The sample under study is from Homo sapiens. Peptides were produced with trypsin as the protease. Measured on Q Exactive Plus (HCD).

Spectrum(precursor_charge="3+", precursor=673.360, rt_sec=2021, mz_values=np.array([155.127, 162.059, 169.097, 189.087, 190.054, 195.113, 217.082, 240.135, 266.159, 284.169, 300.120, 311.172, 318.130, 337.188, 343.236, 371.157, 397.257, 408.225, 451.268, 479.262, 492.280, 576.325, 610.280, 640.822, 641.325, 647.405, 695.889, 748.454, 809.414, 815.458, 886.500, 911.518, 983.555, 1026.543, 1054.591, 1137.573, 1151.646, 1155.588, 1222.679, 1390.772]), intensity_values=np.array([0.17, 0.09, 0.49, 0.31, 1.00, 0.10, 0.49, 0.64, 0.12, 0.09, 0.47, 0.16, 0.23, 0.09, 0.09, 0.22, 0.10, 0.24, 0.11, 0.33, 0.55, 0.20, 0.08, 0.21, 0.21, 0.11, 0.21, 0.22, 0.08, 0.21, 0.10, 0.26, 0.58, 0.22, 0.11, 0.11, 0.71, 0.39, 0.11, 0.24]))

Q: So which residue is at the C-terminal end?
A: Lysine, K.

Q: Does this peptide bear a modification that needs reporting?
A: Yes. Modification entry: a diglycine remnant of ubiquitin on K16.

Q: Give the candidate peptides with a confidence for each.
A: SETAPAAPAAPAPAEK(+114.04)TPVK (probable)

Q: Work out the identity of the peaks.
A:
mz,ion
1151.646,y10+
240.135,APA internal
983.555,y8+
492.280,y8++
169.097,AP internal
217.082,b2+
300.120,b3-H2O+
479.262,PAAPAA internal
189.087,a2+
408.225,PAAPA internal
1390.772,y13+
318.130,b3+
371.157,b4-H2O+
815.458,y6+
641.325,PAEK(+114.04)T internal
695.889,y13++
576.325,y10++
311.172,APAA internal
1054.591,y9+
1222.679,y11+
886.500,y7+
337.188,PAAP internal
343.236,y3+
610.280,b7-H2O+

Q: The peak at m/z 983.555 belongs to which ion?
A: That peak, m/z 983.555, is y8+: the last 8 residues (PAEKTPVK), charge 1+.

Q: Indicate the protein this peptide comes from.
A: Histone H1.4 (H1-4, P10412), residues 2 to 21.

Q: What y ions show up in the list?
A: y3, y6, y7, y8, y9, y10, y11 and y13.